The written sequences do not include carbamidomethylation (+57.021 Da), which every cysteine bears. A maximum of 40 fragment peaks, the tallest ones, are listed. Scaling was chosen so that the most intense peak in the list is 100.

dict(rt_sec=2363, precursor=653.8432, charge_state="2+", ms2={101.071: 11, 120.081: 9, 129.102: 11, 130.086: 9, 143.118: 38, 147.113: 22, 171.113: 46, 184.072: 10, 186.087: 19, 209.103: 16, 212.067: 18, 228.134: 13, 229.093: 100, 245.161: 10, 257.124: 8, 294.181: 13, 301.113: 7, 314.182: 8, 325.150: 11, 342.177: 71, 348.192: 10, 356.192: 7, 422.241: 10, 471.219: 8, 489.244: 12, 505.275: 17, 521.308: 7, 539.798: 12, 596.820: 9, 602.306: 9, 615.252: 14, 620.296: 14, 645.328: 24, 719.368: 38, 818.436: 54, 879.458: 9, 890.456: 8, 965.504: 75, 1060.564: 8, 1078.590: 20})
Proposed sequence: NNLFVVDRSDK (confidence 0.99)
PTMs: none
Chemical formula: C56H91N17O19
Error: +3.2 ppm
Intensity explained: 67%
Bonds covered: 8 of 10
Precursor neutral mass: 1305.672 Da
Order taken from the database: R8-D10
Marked peaks:
Imm-F 120.081
y1-H2O 129.102
y1-NH3 130.086
y1 147.113
b2-NH3 212.067
NL internal 228.134
b2 229.093
a3 314.182
b3-NH3 325.150
b3 342.177
b4 489.244
y4 505.275
y9 2+ 539.798
y10 2+ 596.820
y5 620.296
precursor-NH3 2+ 645.328
y6 719.368
y7 818.436
y8 965.504
y9 1078.590

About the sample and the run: Sample: Homo sapiens. Conditions of this sample: strain: U2OS; treatment: hydroxyurea; time: 24 h; extract: His10-SUMO-2 conjugate purification (denaturing). Digestion protease: trypsin. For these spectra the fragmentation method was HCD.